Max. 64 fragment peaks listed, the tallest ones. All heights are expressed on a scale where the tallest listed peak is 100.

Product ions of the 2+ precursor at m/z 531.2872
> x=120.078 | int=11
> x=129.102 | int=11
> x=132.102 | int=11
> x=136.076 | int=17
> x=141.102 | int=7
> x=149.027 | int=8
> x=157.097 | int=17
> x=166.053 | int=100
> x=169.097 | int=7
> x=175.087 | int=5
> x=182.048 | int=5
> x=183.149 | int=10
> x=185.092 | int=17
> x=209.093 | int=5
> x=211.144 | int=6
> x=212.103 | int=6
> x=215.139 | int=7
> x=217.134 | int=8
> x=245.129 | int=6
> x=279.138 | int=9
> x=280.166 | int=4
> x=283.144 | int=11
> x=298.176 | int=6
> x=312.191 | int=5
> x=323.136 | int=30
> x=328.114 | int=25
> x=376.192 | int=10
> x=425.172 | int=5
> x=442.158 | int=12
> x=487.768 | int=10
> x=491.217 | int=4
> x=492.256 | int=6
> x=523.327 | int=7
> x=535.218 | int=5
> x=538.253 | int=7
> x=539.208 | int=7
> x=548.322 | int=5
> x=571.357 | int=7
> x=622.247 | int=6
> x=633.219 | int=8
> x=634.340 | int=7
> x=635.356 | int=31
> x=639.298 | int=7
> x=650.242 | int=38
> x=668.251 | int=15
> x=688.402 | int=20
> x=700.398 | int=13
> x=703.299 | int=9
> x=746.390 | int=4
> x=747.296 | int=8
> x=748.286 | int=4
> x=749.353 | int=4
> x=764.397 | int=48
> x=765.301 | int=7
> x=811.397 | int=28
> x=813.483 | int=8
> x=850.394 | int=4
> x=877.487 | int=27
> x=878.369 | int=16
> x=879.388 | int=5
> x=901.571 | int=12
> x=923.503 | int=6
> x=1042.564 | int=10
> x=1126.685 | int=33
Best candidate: SPIESLRLM(ox) (prob. 99%)
PTMs: oxidation on M9; Formula: C45H80N12O15S; Calculated mass: 1060.5587 Da; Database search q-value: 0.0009
Fragment matches: 157.097 = a2 | 166.053 = y1 | 185.092 = b2 | 215.139 = y2-CH4SO | 279.138 = y2 | 280.166 = b3-H2O | 298.176 = b3 | 487.768 = y8(2+) | 548.322 = y4 | 571.357 = y5-CH4SO | 635.356 = y5 | 700.398 = y6-CH4SO | 746.390 = y6-H2O | 764.397 = y6 | 813.483 = y7-CH4SO | 877.487 = y7

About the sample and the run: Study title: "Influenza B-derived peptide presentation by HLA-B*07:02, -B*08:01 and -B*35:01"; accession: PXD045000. The sample analysed here came from Homo sapiens. Digestion: none; peptides measured without protease treatment. The instrument was Q Exactive.